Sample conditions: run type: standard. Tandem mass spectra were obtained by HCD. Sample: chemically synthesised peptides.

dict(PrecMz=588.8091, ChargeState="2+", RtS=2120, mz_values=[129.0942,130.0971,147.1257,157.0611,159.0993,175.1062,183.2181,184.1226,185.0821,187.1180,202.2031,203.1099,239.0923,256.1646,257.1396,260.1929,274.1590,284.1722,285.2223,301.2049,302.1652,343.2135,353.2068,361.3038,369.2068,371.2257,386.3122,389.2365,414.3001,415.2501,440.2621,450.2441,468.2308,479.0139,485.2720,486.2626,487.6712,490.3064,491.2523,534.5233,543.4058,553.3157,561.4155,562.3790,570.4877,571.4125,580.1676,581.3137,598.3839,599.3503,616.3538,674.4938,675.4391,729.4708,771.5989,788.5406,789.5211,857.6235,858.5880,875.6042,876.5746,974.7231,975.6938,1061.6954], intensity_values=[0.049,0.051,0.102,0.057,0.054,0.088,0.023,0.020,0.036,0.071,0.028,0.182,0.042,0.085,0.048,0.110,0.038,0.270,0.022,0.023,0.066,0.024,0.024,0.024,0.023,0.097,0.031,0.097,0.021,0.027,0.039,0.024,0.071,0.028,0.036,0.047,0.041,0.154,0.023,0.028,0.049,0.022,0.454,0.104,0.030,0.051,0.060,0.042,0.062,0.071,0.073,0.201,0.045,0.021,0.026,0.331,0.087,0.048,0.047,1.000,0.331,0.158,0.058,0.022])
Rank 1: DSVSNIATEIK
Match probability: 0.60
Precursor neutral mass: 1175.604 Da
Annotation: 260.1929 = y2 | 389.2365 = y3 | 371.2257 = y3-H2O